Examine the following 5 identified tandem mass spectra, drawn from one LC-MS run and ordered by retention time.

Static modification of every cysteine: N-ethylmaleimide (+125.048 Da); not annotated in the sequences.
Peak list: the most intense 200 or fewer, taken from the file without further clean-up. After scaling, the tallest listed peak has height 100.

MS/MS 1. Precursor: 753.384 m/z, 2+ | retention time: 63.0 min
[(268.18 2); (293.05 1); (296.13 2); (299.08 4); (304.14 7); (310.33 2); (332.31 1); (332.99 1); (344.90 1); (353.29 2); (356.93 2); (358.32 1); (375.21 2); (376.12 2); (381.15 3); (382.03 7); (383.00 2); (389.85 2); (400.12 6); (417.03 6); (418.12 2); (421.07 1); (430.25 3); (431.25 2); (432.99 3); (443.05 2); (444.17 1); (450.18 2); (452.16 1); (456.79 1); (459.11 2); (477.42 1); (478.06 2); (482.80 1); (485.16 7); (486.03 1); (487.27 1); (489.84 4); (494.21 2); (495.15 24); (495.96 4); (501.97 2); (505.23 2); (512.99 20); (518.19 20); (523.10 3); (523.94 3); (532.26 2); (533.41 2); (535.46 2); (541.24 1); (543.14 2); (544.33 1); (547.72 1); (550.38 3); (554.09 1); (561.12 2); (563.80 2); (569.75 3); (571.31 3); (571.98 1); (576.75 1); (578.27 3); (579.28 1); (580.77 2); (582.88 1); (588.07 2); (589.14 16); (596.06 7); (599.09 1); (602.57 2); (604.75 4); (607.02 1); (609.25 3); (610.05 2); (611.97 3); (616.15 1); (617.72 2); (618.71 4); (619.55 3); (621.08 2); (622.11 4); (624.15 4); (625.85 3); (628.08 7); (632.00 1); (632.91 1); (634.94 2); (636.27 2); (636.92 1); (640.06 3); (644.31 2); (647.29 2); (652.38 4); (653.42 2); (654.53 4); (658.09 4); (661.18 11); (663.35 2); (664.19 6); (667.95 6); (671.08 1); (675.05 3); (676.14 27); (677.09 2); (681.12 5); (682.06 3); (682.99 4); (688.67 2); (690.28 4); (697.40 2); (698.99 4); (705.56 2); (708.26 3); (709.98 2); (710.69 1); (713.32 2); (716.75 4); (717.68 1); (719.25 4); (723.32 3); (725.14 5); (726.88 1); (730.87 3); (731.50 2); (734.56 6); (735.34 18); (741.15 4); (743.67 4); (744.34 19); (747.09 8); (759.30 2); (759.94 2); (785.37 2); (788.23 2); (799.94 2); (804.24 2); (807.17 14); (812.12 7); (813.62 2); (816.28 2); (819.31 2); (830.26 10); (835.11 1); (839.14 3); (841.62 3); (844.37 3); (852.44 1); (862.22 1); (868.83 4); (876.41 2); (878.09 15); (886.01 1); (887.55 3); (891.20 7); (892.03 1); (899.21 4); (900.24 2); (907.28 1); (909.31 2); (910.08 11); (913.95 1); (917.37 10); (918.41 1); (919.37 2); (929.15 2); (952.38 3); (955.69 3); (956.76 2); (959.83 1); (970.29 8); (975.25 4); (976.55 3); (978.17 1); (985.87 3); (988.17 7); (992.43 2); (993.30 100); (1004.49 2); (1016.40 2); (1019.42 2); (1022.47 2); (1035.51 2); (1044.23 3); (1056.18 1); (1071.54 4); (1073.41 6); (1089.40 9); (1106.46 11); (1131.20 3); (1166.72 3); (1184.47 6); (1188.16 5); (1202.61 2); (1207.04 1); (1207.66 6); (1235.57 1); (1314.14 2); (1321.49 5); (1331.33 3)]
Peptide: AINTIDAMSATIER
Estimated confidence: 0.99
Chemical formula: C62H108N18O23S
Backbone bonds with an ion: 11 of 13
Peak annotations: 993.30: y9, 676.14: y6, 495.15: b5-H2O, 518.19: y4, 512.99: b5, 744.34: parent-H2O++, 589.14: y5, 878.09: y8, 807.17: y7, 1106.46: y10, 661.18: y12++, 917.37: b9, 830.26: b8, 1089.40: b11, 970.29: b10-H2O, 382.03: b4-H2O, 628.08: b6, 485.16: a5, 304.14: y2, 417.03: y3, 1184.47: b12-H2O, 681.12: b7-H2O, 1321.49: y12, 299.08: b3, 495.96: b5-H2O iso1, 899.21: b9-H2O, 677.09: y6 iso1, 418.12: y3 iso1, 918.41: b9 iso1

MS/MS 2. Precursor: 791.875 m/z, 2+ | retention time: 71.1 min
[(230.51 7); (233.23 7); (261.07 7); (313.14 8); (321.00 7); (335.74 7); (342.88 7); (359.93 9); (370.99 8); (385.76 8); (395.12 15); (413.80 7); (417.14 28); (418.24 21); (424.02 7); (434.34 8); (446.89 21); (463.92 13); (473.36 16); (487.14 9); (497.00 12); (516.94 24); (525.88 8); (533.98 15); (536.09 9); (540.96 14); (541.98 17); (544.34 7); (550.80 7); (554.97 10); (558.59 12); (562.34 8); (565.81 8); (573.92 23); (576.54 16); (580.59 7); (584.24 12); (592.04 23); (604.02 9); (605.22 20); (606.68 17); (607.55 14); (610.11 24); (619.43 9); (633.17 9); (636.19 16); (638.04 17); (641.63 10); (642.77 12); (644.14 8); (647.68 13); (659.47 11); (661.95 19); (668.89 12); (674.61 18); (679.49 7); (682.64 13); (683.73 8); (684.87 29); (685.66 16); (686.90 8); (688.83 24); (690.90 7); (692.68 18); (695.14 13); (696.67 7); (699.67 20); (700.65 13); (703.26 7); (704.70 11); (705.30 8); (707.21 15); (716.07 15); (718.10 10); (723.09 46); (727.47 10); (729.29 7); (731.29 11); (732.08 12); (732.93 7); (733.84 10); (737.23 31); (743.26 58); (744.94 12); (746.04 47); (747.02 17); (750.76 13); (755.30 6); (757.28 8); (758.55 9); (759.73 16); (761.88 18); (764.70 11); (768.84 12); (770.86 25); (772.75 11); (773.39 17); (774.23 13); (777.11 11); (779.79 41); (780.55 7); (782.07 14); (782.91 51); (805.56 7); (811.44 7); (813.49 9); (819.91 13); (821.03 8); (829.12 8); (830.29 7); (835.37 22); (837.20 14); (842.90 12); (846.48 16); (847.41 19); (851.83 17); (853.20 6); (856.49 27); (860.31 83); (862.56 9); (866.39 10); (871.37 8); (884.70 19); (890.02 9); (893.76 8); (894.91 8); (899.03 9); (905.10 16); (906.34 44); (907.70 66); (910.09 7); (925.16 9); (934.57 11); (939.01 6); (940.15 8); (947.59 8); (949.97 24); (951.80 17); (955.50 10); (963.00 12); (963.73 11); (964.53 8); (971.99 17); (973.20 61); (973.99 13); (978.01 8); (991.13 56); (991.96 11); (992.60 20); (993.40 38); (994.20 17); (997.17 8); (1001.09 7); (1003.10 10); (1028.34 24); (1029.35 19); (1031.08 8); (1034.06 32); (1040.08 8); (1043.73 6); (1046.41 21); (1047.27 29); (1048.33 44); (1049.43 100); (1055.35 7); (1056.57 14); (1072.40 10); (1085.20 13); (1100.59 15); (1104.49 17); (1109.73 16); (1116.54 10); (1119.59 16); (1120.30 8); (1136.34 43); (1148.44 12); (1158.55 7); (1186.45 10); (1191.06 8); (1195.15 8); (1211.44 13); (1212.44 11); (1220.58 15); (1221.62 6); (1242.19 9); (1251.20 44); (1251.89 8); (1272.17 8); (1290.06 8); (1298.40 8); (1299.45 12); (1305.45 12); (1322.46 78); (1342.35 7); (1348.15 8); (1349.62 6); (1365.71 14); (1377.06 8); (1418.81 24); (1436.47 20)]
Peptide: FLADYINGDTYYK
Estimated confidence: 0.99
Chemical formula: C75H103N15O23
Backbone bonds with an ion: 8 of 12
Peak annotations: 860.31: y7, 1322.46: y11, 973.20: y8, 782.91: parent-H2O++, 746.04: y6, 723.09: b6, 1251.20: y10, 1136.34: y9, 610.11: b5, 592.04: b5-H2O, 573.92: y4, 446.89: b4, 1436.47: b12, 747.02: y6 iso1, 837.20: b7, 705.30: b6-H2O, 261.07: b2

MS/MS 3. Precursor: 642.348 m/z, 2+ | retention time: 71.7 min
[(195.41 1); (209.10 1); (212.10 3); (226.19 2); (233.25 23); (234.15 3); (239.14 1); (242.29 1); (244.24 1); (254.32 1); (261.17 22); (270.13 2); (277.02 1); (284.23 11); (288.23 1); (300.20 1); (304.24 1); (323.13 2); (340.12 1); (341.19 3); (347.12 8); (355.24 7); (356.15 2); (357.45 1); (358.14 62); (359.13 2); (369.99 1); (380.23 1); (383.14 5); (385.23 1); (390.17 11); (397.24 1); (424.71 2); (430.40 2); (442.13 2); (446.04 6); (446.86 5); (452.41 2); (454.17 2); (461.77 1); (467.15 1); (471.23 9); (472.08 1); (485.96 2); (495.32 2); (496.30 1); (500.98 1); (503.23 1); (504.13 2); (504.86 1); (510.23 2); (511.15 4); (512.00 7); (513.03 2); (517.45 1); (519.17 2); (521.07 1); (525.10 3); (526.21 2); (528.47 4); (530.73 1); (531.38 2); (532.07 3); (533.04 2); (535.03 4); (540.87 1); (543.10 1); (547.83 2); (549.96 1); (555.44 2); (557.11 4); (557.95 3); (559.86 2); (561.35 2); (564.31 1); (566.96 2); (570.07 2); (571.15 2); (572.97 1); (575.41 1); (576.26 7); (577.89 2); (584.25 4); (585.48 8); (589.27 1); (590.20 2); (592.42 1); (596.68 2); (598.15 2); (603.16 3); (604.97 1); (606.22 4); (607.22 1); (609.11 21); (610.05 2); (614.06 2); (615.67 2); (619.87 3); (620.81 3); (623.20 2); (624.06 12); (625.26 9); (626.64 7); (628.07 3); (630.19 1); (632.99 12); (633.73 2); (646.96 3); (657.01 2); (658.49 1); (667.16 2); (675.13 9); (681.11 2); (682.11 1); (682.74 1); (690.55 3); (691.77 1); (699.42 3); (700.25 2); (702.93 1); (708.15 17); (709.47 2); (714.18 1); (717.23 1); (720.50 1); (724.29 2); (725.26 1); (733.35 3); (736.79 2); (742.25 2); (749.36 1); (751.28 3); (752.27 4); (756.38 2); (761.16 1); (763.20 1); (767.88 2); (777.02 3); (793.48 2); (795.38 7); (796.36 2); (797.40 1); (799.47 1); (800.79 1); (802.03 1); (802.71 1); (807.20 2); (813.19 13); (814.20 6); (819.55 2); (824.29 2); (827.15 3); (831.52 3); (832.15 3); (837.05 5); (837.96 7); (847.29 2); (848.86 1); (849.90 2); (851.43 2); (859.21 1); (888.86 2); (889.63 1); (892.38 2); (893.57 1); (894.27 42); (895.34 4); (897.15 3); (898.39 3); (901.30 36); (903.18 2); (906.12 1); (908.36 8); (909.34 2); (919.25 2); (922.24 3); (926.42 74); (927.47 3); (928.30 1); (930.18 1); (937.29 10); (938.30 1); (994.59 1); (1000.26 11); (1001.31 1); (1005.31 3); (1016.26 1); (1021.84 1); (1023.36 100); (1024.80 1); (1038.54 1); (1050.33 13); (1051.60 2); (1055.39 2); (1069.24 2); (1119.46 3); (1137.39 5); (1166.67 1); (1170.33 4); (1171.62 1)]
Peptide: LFEGEVYVLSK
Estimated confidence: 0.99
Chemical formula: C61H94N12O18
Backbone bonds with an ion: 9 of 10
Peak annotations: 1023.36: y9, 894.27: y8, 261.17: b2, 609.11: y5, 708.15: y6, 1050.33: b9, 632.99: parent-H2O++, 390.17: b3, 937.29: b8, 675.13: b6, 347.12: y3, 446.04: y4, 1137.39: b10, 895.34: y8 iso1, 1170.33: y10, 1119.46: b10-H2O, 1005.31: y9-H2O, 610.05: y5 iso1, 938.30: b8 iso1

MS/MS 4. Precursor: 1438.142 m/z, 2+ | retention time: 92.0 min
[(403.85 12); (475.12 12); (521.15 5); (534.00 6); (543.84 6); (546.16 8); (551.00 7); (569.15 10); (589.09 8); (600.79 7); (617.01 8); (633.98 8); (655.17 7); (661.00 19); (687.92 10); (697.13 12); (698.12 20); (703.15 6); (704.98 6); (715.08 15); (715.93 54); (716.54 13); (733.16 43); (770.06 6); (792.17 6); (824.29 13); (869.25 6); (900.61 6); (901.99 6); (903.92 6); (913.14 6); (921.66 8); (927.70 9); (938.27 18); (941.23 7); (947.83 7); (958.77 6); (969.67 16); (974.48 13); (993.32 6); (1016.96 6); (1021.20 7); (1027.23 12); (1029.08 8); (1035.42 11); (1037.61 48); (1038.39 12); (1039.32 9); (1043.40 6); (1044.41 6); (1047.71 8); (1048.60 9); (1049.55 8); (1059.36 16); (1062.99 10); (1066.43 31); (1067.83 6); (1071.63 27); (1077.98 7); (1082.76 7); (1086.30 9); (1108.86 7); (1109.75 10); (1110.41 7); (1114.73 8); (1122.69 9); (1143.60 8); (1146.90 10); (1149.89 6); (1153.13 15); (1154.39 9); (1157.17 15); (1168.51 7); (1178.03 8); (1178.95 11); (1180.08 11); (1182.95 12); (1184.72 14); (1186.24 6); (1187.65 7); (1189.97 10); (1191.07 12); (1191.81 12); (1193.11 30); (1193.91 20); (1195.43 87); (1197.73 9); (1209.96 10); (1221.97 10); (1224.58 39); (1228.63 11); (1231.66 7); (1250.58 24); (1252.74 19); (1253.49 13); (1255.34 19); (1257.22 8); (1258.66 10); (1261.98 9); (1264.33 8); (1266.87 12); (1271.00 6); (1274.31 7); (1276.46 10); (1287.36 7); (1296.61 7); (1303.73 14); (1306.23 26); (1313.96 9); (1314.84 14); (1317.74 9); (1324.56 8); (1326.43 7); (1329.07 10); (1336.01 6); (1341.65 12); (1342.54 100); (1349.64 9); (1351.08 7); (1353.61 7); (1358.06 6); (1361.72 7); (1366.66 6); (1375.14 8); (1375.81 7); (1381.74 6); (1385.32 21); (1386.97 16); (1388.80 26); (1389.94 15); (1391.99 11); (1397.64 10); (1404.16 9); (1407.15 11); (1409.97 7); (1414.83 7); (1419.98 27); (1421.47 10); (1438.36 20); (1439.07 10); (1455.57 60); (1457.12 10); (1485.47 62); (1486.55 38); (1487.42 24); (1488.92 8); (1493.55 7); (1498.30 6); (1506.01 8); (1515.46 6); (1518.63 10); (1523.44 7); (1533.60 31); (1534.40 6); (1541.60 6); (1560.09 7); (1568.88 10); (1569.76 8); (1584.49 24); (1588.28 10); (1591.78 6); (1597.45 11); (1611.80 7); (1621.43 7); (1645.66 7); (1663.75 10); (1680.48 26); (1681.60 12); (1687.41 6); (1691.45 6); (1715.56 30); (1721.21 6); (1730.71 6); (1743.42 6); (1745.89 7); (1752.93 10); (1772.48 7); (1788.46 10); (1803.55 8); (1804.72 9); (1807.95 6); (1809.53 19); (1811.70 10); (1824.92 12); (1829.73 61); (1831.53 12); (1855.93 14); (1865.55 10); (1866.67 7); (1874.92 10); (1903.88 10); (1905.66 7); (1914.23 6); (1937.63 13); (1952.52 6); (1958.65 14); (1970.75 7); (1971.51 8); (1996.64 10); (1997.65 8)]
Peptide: VFENSGVPSENMELFEQNYDAAAGEK
Estimated confidence: 0.99
Chemical formula: C124H183N31O46S
Backbone bonds with an ion: 15 of 25
Peak annotations: 1342.54: y12, 1195.43: y11, 1829.73: y16, 1455.57: y13, 733.16: b7, 1066.43: y10, 1533.60: b14, 1715.56: y15, 1250.58: y23++, 1584.49: y14, 938.27: y9, 1958.65: y17, 824.29: y8, 475.12: y5, 1811.70: y16-H2O, 546.16: y6, 1324.56: y12-H2O, 1149.89: y21++

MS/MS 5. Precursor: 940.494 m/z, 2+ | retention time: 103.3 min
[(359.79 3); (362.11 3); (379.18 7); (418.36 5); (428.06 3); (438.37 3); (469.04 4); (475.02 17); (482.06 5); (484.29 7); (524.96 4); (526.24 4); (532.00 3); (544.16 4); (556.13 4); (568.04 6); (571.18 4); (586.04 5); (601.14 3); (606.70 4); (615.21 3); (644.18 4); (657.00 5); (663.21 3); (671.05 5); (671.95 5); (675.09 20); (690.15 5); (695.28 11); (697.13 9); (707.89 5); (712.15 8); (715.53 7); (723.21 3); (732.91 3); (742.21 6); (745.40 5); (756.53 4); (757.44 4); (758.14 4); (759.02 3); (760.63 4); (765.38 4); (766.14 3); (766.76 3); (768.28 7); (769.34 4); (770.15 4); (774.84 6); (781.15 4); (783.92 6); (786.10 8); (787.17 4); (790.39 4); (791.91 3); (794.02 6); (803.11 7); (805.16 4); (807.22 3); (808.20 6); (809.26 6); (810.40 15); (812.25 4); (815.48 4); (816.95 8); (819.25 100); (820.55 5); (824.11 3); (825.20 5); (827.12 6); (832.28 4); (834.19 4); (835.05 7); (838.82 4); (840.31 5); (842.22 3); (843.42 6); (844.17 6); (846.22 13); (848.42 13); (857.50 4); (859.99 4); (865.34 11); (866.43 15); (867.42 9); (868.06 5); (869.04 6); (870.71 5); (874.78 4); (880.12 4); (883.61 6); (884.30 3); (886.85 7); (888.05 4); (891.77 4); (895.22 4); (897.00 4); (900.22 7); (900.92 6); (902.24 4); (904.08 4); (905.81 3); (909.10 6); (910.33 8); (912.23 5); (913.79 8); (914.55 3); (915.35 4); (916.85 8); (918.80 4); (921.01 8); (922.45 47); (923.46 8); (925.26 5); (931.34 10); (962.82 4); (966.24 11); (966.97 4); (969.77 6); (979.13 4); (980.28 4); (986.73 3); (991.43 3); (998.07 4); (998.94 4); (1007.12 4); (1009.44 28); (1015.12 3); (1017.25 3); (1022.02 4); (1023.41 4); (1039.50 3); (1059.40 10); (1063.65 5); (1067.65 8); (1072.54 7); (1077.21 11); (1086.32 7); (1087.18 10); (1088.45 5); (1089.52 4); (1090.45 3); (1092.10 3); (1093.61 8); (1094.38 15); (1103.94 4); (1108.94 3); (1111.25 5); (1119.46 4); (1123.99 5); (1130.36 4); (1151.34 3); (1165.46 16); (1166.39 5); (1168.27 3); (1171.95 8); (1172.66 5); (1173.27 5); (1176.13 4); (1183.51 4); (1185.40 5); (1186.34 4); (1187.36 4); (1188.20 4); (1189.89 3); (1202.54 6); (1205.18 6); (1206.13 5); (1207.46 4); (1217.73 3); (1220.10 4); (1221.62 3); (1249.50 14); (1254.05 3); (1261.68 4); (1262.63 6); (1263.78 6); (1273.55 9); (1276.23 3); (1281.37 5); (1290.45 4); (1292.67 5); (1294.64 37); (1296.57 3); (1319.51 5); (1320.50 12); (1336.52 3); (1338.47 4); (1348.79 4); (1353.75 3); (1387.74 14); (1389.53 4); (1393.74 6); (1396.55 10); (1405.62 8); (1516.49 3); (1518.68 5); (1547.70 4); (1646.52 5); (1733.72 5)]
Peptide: ELPFVEAQYQSILQSK
Estimated confidence: 0.99
Chemical formula: C86H134N20O27
Backbone bonds with an ion: 10 of 15
Peak annotations: 819.25: y14++, 1294.64: y11, 675.09: y6, 475.02: y4, 1165.46: y10, 810.40: y14-H2O++, 1094.38: y9, 1077.21: b9, 966.24: y8, 931.34: parent-H2O++, 1059.40: b9-H2O, 697.13: b6-H2O or y12++, 1405.62: b12, 568.04: b5-H2O, 1166.39: y10 iso1, 586.04: b5, 1518.68: b13, 1646.52: b14, 758.14: a7, 469.04: b4-H2O, 362.11: y3

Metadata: enzyme=trypsin. MS instrument: Orbitrap Fusion Lumos | fragmentation: CID. Low-resolution MS/MS; allow 0.5 m/z on fragment masses.